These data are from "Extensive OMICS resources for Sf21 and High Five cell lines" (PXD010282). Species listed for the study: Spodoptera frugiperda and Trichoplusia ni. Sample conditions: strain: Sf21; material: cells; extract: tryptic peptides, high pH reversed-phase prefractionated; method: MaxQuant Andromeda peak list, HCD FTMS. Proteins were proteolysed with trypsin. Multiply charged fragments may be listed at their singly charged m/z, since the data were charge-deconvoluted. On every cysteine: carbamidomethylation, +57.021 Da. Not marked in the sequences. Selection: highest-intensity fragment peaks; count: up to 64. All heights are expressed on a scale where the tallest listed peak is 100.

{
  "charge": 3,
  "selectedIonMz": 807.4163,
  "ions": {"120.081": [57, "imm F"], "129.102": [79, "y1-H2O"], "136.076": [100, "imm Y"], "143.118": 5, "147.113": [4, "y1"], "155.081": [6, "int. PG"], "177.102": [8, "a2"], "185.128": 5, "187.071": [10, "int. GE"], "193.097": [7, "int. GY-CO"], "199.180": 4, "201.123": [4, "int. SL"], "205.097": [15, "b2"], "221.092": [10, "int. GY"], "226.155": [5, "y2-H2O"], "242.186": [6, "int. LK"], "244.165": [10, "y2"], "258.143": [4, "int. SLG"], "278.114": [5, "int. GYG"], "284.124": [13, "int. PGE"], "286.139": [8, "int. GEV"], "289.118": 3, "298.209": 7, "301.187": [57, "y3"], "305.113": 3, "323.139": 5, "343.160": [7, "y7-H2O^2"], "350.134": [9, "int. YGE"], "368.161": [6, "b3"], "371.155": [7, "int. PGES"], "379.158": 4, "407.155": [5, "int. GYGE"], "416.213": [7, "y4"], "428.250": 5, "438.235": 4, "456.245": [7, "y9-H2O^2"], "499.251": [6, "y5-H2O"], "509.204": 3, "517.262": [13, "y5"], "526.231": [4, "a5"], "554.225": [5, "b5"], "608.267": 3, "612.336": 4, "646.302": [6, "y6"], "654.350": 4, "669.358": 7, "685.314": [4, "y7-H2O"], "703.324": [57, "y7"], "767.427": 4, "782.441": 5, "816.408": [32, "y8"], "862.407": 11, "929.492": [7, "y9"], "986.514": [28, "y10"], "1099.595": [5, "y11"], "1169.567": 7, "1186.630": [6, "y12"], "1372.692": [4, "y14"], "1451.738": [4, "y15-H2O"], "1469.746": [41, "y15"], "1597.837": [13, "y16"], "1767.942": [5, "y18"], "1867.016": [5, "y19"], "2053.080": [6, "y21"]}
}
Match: FGYGEVGLKPGESLGLIGETDGPK (high)
Elemental formula: C109H170N26O36
Calculated mass: 2419.2271 Da
Mass error: -0.0 ppm
Explained intensity: 88%
Backbone bonds with an ion: 19 of 23
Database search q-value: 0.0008